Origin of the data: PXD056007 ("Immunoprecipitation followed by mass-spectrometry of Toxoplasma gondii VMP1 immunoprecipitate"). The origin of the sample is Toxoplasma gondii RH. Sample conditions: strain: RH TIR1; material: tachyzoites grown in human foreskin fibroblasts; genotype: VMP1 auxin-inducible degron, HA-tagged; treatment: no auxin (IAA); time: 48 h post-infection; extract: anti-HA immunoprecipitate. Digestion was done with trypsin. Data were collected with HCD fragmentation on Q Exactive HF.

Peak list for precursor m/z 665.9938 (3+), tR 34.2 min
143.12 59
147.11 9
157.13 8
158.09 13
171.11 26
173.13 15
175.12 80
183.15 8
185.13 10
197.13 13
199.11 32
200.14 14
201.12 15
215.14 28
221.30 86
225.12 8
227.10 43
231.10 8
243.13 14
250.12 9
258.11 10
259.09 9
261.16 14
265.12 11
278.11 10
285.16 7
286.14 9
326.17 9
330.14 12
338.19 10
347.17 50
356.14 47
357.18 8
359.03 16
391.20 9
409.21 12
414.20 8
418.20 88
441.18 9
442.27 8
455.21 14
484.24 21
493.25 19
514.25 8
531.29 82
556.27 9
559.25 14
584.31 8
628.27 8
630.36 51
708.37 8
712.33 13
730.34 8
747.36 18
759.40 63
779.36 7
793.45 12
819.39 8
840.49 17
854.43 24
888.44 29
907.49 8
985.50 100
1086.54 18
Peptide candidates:
1. AVEGLNYYTPEEVIAGDR (0.99)
Modified residues: none | Elemental formula: C88H134N22O31 | Precursor mass error: +0.5 ppm | Share of listed intensity explained: 67% | Bonds covered: 12 of 17 | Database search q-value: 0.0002
Peak assignments: 175.12 -> y1 | 347.17 -> y3 | 418.20 -> y4 | 531.29 -> y5 | 630.36 -> y6 | 759.40 -> y7 | 888.44 -> y8 | 985.50 -> y9 | 493.25 -> y9^2+ | 1086.54 -> y10 | 171.11 -> b2 | 357.18 -> b4 | 584.31 -> b6 | 158.09 -> y1-NH3 | 330.14 -> y3-NH3 | 730.34 -> b7-NH3 | 143.12 -> a2 | 157.13 -> IA-CO internal | 185.13 -> IA internal | 199.11 -> TP internal | 227.10 -> PE internal | 231.10 -> EE-CO internal | 250.12 -> NY-CO internal | 259.09 -> EE internal | 265.12 -> YT internal | 278.11 -> NY internal | 285.16 -> GLN internal | 286.14 -> VEG internal | 356.14 -> PEE internal | 391.20 -> LNY internal | 441.18 -> NYY internal | 455.21 -> PEEV internal